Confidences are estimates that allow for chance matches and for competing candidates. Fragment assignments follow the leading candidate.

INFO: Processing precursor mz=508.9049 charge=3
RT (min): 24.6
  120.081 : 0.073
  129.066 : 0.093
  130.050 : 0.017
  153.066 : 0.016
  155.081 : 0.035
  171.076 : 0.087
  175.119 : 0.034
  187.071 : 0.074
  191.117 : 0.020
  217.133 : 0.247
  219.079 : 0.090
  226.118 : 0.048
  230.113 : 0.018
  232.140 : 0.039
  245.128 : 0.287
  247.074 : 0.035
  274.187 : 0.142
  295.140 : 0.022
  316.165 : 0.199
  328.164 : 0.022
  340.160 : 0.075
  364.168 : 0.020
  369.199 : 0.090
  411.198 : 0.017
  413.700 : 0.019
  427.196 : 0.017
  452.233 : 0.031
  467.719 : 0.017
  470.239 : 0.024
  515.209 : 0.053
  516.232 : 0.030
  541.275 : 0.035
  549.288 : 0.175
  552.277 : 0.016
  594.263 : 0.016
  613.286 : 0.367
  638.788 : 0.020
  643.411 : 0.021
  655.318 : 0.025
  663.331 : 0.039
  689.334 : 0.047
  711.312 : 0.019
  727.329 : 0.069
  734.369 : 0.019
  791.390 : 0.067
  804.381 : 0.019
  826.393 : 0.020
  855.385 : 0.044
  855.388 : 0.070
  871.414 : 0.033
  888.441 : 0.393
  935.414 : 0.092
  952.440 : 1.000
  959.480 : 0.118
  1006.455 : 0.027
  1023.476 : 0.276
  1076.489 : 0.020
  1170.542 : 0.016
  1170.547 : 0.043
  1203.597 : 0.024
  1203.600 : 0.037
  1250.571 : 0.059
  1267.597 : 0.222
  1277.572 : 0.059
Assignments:
- 175.119: y1 +R
- 232.140: y2 +G
- 369.199: y3 +H
- 516.232: y4 +M[+15.9949]
- 613.286: y5 +P
- 364.168: y6 2+ +N
- 855.388: y8 +GA
- 952.440: y9 +P
- 1023.476: y10 +A
- 1170.547: y11 +F
- 1267.597: y12 +P
- 129.066: b2 +AG
- 452.233: y4-CH4SO
- 549.288: y5-CH4SO
- 663.331: y6-CH4SO
- 734.369: y7-CH4SO
- 791.390: y8-CH4SO
- 888.441: y9-CH4SO
- 935.414: y9-NH3
- 959.480: y10-CH4SO
- 1006.455: y10-NH3
- 1203.600: y12-CH4SO
- 1250.571: y12-NH3
- 230.113: a3
- 155.081: internal PG
- 187.071: internal GE
- 217.133: internal PF-CO
- 226.118: internal APG
- 245.128: internal PF
- 316.165: internal PFA
- 340.160: internal PGAN
- 470.239: internal PFAPG
- 541.275: internal PFAPGA
- 120.081: Imm-F
Leading candidate: AGEPFAPGANPM[+15.9949]HGR [99%]
Molecular formula: C65H97N21O20S
Monoisotopic mass: 1523.6939 Da
Share of listed intensity explained: 81%
Bond coverage: 12 of 14
Measured neutral mass: 1523.693 Da
Order not fixed by the main ion series: A1-G2, G8-A9

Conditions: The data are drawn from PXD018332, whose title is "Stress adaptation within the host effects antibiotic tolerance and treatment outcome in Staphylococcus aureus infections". The sample was prepared from Staphylococcus aureus. Insoluble protein fraction digested with trypsin by microwave-assisted digestion (60°C, 30 min), dried, dissolved in 0.1% formic acid; nanoAcquity UPLC coupled to Q Exactive, HCD fragmentation. Experimental condition: extract: insoluble protein fraction, trypsin digest. Digestion enzyme: trypsin. Run on Q Exactive.